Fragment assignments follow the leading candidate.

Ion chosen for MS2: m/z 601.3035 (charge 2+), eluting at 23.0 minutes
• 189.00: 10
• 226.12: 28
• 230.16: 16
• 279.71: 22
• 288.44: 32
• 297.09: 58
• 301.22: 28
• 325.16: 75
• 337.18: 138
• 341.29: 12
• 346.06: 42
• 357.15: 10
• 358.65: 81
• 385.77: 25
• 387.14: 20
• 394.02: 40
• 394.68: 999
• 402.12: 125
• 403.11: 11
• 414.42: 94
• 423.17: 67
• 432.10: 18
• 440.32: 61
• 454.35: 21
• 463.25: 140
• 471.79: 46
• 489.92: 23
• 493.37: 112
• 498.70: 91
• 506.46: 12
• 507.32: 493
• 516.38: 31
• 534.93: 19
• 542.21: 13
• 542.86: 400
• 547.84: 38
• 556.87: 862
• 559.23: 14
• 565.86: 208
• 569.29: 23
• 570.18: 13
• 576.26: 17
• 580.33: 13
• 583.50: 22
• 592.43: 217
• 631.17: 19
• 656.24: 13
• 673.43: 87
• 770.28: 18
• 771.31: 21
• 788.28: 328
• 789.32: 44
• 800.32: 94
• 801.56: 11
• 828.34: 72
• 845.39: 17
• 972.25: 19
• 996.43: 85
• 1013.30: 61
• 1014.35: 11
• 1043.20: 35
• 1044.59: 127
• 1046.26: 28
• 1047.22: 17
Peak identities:
800.32  y8
402.12  b2 +(tmt)-GD
673.43  b4 +RD
788.28  b5 +D
394.68  b5++
1013.30  b8 +GPA
507.32  b8++
556.87  b9++ +V
771.31  b5-NH3
828.34  b6-NH3
996.43  b8-NH3
414.42  y5 or b6-H2O++
592.43  precursor-H2O++
403.11  b2 13C
789.32  b5 13C
1014.35  b8 13C
Likeliest peptide: (tmt)-GDRDDGPAVA
Estimated confidence: near certain
PTMs: a TMT 6/10/11-plex tag on the N-terminus; Theoretical neutral mass: 1200.5938 Da; Intensity explained: 61%; Backbone bonds with an ion: 5 of 9; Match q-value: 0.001; From protein: Plastin-1 (Pls1, Q3V0K9); Taxon: Mus musculus; Precursor neutral mass: 1200.592 Da; Termini: one end was not made by the enzyme; Residues the ladder does not order: G1-D2, R3-D4, G6-A8

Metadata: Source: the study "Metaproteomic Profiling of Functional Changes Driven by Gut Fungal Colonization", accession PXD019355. The sample was sourced from Mus musculus. Experimental condition: material: jejunal tissue. Protease: trypsin. Fragment spectra were generated by CID and measured on Orbitrap Fusion Lumos. Expect fragment mass errors of up to 0.5 m/z.